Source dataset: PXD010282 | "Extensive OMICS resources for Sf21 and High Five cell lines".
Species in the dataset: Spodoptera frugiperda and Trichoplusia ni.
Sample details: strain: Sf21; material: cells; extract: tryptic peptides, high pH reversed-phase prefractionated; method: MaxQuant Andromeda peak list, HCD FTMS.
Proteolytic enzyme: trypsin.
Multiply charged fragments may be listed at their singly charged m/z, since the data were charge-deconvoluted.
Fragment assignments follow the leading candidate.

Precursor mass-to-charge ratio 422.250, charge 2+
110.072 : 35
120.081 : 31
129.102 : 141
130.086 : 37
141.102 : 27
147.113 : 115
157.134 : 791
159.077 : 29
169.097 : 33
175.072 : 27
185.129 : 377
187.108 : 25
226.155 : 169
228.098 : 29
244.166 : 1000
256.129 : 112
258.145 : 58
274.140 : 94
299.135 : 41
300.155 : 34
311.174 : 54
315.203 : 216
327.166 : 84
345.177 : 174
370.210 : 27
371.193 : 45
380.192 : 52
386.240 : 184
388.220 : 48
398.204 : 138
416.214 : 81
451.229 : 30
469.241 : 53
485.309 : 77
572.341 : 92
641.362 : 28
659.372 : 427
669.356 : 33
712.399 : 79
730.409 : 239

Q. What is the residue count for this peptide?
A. Peptide length = 9 residues.

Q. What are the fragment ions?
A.
m/z 129.102: y(1)-H2O
m/z 130.086: y(1)-NH3
m/z 141.102: internal AP-CO
m/z 147.113: y(1)
m/z 157.134: a(2)
m/z 159.077: internal AS
m/z 169.097: internal AP
m/z 175.072: internal SS
m/z 185.129: b(2)
m/z 187.108: internal SV
m/z 226.155: y(2)-H2O
m/z 244.166: y(2)
m/z 256.129: internal SSV-H2O
m/z 258.145: internal SVA
m/z 274.140: internal SSV
m/z 315.203: y(3)
m/z 345.177: internal ASSV
m/z 386.240: y(4)
m/z 485.309: y(5)
m/z 572.341: y(6)
m/z 641.362: y(7)-H2O
m/z 659.372: y(7)
m/z 712.399: y(8)-H2O
m/z 730.409: y(8)

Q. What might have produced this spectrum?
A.
- LASSVAAPK [99%]

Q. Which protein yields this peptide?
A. Transcription factor BTF3 (LOC118270365, A0A2H1W368, Spodoptera frugiperda), residues 116 to 124; the same sequence is also encoded elsewhere (other genes: 1).

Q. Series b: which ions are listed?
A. b2.

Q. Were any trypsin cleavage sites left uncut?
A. Zero.